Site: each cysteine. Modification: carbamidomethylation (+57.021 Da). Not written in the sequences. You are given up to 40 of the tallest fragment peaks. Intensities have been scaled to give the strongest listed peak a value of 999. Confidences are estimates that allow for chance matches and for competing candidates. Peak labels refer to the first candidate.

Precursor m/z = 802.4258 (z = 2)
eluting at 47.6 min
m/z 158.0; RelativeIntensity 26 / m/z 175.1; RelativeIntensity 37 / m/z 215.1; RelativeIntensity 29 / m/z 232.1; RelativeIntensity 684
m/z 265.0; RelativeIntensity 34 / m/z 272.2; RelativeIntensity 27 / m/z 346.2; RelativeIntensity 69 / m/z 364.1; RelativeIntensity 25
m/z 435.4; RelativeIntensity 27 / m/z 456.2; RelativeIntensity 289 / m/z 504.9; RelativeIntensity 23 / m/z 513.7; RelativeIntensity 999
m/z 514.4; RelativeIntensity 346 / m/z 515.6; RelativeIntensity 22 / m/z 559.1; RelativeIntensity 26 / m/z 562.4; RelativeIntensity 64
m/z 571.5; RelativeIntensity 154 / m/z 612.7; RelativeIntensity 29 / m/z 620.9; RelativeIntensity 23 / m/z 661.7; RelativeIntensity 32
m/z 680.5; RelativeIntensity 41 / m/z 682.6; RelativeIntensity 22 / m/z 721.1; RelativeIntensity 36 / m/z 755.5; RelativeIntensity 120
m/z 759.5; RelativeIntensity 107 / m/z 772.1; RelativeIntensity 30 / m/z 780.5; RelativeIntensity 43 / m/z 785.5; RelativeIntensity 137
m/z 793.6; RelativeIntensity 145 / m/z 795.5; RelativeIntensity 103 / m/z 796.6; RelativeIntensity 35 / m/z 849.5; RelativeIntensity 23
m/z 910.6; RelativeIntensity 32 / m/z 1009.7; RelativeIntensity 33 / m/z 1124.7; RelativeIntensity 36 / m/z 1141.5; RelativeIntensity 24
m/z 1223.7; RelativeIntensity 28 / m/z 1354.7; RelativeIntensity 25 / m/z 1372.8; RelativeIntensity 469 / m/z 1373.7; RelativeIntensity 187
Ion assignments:
513.7	y9^2
232.1	y2
1372.8	b12
456.2	y8^2
1373.7	b12 isotope
571.5	y10^2
793.6	parent-H2O^2
755.5	y7
346.2	b3-H2O
562.4	y10-H2O^2
175.1	y1
721.1	y13^2
1124.7	y10-NH3
265.0	b2
1009.7	y9-NH3
215.1	y2-NH3
1223.7	y11-NH3
435.4	a4
158.0	y1-NH3
1354.7	b12-H2O
364.1	b3
504.9	y9-H2O^2
849.5	b7
Sequence: YTVVN[+0.9840]DRPVLVDGR (99%)
Molecular formula: C70H114N20O23
Mass error: +0.3 ppm
Protein match: DUF1236 domain-containing protein (BK022_06895, A0A1S1P7H2)
Neutral mass: 1602.837 Da
Order taken from the database: P8-D12

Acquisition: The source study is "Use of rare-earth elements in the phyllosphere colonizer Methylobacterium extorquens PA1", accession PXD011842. organism=Methylorubrum extorquens PA1. Sample details: strain: PA1; material: bacterial cells; setting: in planta (Arabidopsis thaliana phyllosphere). Proteolysis: trypsin. Measured on Orbitrap Fusion (HCD). Fragment masses are of low resolution, good to about 0.5 m/z.